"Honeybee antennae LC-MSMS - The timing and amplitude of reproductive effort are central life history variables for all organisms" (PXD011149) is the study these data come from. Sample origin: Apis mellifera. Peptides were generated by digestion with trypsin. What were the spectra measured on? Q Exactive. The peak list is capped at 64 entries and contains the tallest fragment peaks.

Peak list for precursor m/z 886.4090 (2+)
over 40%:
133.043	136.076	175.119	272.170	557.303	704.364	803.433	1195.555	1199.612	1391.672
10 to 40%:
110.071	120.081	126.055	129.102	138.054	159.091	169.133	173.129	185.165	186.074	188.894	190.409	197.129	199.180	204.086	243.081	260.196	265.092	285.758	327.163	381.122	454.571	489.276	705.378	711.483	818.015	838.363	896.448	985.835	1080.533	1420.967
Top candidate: YGC[Carbamidomethyl]PVDNYVFPGLDR
Match probability: 99%
Alternative assignments: none
Modifications: carbamidomethylation on C3 | Molecular formula: C80H114N20O24S | Matched intensity: 52% | Protein's organism: Apis mellifera | Measured neutral mass: 1770.803 Da
Peak annotations:
120.081	immonium F
133.043	immonium C(cam)
136.076	immonium Y
175.119	y1
381.122	b3
557.303	y5
704.364	y6
803.433	y7
1080.533	y9
1195.555	y10
1391.672	y12